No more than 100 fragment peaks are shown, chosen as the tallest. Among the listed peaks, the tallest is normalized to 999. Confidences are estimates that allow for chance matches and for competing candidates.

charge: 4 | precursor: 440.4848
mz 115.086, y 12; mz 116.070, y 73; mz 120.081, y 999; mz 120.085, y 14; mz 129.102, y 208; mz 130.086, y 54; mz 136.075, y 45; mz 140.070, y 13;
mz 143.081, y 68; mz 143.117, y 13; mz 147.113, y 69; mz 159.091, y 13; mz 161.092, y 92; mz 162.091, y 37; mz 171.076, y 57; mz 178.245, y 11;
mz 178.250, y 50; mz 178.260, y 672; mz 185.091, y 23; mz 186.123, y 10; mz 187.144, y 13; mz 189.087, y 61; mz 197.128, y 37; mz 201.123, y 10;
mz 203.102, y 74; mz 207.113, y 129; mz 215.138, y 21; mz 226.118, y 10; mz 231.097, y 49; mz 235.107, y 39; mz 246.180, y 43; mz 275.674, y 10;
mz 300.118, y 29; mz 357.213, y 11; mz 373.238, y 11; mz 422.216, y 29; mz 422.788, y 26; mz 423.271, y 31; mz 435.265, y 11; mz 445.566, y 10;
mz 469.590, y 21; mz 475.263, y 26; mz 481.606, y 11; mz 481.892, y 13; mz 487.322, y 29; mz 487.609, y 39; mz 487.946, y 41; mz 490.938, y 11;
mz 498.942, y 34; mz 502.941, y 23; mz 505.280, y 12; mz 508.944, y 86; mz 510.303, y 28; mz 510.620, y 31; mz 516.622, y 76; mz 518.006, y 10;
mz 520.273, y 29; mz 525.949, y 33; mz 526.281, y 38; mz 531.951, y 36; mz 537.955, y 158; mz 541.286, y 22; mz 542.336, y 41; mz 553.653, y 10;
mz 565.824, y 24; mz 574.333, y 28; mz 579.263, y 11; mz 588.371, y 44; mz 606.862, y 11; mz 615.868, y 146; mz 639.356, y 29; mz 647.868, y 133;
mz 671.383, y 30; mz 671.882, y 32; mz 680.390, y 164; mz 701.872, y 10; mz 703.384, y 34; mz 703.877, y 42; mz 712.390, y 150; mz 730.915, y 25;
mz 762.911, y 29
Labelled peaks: 147.113 = y1; 246.180 = y2; 487.322 = y4; 588.371 = y5; 510.303 = y8++; 574.333 = y9++; 647.868 = y10++; 712.390 = y11++; 475.263 = y11+++; 762.911 = y12++; 508.944 = y12+++; 537.955 = y13+++; 235.107 = b2; 129.102 = y1-H2O; 130.086 = y1-NH3; 357.213 = y3-NH3; 542.336 = y9-CH4SO++; 565.824 = y9-NH3++; 615.868 = y10-CH4SO++; 639.356 = y10-NH3++; 680.390 = y11-CH4SO++; 703.384 = y11-H2O++; 703.877 = y11-NH3++; 730.915 = y12-CH4SO++; 207.113 = a2; 161.092 = int(ST-CO); 171.076 = int(ST-H2O); 187.144 = int(TL-CO); 189.087 = int(ST); 197.128 = int(TL-H2O); 203.102 = int(TE-CO); 215.138 = int(TL); 231.097 = int(TE); 120.081 = immonium F
Sequence: FSTEFQRM[+15.9949]KTLQVK
Estimated confidence: 0.99
Modified residues: oxidation on M8; Formula: C78H127N21O23S; Precursor mass error: -1.9 ppm; Explained intensity: 64%; From protein: Macrophage-expressed gene 1 protein (MPEG1, Q2M385); Residues: 129-142; Observed mass: 1757.910 Da; Order not shown by the fragments: R7-K9, L11-Q12

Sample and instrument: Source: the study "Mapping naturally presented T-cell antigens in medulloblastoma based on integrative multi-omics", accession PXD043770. The biological source of the sample is Homo sapiens. Digestion protocol: none (no protease). Peptides were fragmented with HCD and the spectra were recorded on Orbitrap Fusion Lumos.